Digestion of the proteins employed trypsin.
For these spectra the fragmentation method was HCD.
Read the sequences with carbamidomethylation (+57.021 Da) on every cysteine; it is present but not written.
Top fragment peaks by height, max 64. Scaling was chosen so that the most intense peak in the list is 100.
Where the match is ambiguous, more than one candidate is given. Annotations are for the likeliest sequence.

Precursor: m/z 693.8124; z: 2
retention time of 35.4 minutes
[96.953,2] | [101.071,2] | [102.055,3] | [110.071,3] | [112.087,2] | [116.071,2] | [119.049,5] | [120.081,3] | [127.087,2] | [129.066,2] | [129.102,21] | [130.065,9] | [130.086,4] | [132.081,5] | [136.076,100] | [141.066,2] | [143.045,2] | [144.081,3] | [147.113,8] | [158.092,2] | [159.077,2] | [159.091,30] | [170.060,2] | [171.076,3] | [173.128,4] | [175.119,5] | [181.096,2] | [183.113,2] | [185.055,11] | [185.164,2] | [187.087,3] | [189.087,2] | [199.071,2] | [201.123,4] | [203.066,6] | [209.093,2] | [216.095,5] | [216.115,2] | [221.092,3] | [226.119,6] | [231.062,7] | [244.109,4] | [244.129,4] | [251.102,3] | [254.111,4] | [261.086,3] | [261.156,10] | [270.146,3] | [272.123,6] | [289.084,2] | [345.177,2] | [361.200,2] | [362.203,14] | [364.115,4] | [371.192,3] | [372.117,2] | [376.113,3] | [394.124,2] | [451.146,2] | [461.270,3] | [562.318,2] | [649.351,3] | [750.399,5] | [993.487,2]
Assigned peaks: 129.102 [y1-H2O], 130.086 [y1-NH3], 136.076 [imm(Y)], 147.113 [y1], 159.091 [imm(W)], 171.076 [internal-TS-H2O], 173.128 [internal-TV-CO], 183.113 [internal-TV-H2O], 189.087 [internal-TS], 201.123 [internal-TV], 203.066 [a2], 221.092 [internal-YG], 231.062 [b2], 244.109 [internal-GW], 244.129 [y2-NH3], 261.156 [y2], 345.177 [y3-NH3], 362.203 [y3], 376.113 [b3-H2O], 394.124 [b3], 451.146 [b4], 461.270 [y4], 562.318 [y5], 649.351 [y6], 750.399 [y7]
Plausible peptides:
1. DDYGWTSTVTNK [99%]
Error: +0.2 ppm
Explained intensity: 67%
Cleavages seen: 10 of 11
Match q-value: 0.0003
Residues whose order the peaks leave open: none